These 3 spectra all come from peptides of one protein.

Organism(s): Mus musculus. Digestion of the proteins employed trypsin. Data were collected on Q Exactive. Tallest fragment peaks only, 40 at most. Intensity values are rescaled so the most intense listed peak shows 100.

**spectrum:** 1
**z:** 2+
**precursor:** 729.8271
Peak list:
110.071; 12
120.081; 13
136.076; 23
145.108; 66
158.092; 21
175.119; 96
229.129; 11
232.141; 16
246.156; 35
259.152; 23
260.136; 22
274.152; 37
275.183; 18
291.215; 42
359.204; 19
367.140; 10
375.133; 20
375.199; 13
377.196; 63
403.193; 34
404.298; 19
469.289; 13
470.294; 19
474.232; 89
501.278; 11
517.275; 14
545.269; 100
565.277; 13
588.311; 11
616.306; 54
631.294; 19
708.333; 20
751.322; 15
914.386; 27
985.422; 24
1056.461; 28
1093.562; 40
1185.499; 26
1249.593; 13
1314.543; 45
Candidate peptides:
#1 (+144.10)-EEAAYMQDMAR - 99%
Fragment annotation:
ion	m/z
immonium Y	136.076
whole tag	145.108
y1-NH3	158.092
y1	175.119
y2-NH3	229.129
y2	246.156
b1	274.152
int(MQD)	375.133
a2	375.199
y3	377.196
b2	403.193
b3	474.232
a4	517.275
b4	545.269
b5	708.333
y6	751.322
y7	914.386
y8	985.422
y9	1056.461
y10	1185.499

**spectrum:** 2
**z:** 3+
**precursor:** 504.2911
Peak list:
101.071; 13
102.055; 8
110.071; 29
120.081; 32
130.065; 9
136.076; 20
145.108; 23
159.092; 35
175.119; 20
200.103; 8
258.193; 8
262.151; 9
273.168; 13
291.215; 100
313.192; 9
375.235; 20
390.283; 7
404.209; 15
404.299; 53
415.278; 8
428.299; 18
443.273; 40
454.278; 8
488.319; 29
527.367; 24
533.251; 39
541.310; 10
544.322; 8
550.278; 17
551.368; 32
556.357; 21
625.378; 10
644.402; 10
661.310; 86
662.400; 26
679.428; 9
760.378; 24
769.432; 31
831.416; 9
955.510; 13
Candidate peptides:
#1 (+144.10)-LGQLWGSHLISR - 99%
Fragment annotation:
ion	m/z
immonium Q	101.071
immonium H	110.071
whole tag	145.108
immonium W	159.092
y1	175.119
b1	258.193
y2	262.151
y5²⁺	313.192
y3	375.235
a3	415.278
b3	443.273
y4	488.319
b4	556.357
y5	625.378
y7	769.432
y8	955.510

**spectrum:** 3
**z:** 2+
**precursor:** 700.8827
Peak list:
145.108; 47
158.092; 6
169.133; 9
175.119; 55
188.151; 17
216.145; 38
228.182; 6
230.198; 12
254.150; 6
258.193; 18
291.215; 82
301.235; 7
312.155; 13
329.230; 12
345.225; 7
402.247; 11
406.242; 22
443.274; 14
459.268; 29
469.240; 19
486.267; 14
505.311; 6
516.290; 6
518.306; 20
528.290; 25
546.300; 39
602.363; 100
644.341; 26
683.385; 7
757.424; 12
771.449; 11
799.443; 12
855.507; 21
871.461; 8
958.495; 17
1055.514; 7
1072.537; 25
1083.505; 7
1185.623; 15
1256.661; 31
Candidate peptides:
#1 (+144.10)-AINSNLGTPVDR - 99%
Fragment annotation:
ion	m/z
whole tag	145.108
y1-NH3	158.092
y1	175.119
a1	188.151
b1	216.145
a2	301.235
int(PVD)	312.155
b2	329.230
b3	443.274
y4-NH3	469.240
y4	486.267
b5	644.341
b6	757.424
y8	871.461
y9	958.495
y10-NH3	1055.514
y10	1072.537
y11	1185.623

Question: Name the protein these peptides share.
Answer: Uncharacterized aarF domain-containing protein kinase 5 (Adck5, Q80V03).

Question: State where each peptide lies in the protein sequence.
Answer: LGQLWGSHLISR (438-449), EEAAYMQDMAR (450-460), AINSNLGTPVDR (489-500).

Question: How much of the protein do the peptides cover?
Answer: 35 of 582 residues (6%).